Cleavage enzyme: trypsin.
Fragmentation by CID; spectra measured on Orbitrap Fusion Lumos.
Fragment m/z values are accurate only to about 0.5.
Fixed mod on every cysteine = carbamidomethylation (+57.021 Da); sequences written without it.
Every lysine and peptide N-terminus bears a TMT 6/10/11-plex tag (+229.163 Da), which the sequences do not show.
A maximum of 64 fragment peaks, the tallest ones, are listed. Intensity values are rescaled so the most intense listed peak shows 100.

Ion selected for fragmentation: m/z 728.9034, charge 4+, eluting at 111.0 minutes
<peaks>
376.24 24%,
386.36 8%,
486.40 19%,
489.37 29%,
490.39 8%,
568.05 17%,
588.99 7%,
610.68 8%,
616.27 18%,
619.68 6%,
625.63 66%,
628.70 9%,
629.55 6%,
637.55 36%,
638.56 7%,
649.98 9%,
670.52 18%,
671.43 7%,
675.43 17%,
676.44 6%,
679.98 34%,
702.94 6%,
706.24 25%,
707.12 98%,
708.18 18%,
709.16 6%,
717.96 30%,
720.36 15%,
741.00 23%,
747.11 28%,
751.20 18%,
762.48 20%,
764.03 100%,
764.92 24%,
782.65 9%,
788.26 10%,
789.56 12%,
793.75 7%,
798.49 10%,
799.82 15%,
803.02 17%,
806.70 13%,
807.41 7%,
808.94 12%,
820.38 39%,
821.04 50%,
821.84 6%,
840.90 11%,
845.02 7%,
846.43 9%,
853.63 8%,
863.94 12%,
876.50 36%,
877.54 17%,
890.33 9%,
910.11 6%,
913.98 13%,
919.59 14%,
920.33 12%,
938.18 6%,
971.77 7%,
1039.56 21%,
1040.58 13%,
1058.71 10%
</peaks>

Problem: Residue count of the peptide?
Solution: 18 residues in total.

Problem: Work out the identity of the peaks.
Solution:
ion	m/z
y1	376.24
y2	489.37
y3	675.43
y4	762.48
y5	876.50
y6	1039.56
y7++	588.99
y8++	637.55
y10++	751.20
b3++	386.36
b5++	486.40
b6++	568.05
b8++	707.12
b9++	764.03
b10++	820.38
b12+++	625.63
b13+++	679.98
y2 13C	490.39
y3 13C	676.44
y5 13C	877.54
y6 13C	1040.58

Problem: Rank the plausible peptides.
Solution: KIAAEYYDNLPHYNSWIK (0.99)

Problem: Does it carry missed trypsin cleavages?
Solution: 1 altogether: after K1.

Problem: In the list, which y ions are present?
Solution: y1, y2, y3, y4, y5, y6, y7, y8 and y10.

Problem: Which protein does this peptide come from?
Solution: Sphingolipid delta(4)-desaturase DES1 (DEGS1, O15121), residues 278 to 295.

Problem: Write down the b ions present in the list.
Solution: b3, b5, b6, b8, b9, b10, b12 and b13.